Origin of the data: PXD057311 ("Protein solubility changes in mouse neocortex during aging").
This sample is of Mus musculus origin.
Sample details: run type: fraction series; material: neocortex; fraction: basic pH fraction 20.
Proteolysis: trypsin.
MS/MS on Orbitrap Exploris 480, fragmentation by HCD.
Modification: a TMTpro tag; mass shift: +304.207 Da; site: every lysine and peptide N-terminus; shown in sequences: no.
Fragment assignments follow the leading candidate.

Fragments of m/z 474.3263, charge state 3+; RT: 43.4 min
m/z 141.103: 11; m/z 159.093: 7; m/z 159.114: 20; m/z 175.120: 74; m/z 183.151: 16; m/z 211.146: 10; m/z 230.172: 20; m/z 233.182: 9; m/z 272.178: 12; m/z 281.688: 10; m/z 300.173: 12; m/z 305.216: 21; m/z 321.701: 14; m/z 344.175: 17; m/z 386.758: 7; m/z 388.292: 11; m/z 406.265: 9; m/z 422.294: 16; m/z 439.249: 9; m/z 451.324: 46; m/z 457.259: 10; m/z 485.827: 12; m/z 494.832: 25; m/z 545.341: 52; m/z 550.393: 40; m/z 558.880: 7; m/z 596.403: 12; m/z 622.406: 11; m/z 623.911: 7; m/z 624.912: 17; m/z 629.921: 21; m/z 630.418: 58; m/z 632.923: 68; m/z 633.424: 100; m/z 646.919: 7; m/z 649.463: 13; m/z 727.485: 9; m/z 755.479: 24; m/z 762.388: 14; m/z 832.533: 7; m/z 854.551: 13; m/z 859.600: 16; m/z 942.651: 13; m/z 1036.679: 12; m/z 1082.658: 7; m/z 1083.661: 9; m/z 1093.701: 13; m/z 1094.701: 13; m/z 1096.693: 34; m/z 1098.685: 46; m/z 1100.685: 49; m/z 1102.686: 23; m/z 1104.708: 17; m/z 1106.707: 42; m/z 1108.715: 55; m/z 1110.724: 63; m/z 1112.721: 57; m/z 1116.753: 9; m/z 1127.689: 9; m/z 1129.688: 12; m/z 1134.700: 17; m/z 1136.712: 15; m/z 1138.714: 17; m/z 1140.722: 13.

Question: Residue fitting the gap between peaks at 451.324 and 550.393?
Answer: With a residue mass of 99.068, valine (V) matches the gap of 99.069.

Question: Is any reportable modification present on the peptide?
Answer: No modifications to list.

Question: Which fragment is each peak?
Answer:
- 451.324: y1
- 550.393: y2
- 649.463: y3
- 859.600: y5
- 406.265: b1
- 281.688: b2++
- 386.758: b4++
- 485.827: b6++
- 545.341: b2-NH3
- 321.701: b3-NH3++
- 755.479: b4-NH3
- 854.551: b5-NH3
- 305.216: tag ion

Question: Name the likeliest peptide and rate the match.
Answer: TRPLVVK, probability 99%

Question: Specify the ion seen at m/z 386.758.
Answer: m/z 386.758 represents b4++, namely the first 4 residues (TRPL), charge 2+.

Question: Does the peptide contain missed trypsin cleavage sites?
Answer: Missed cleavages: none.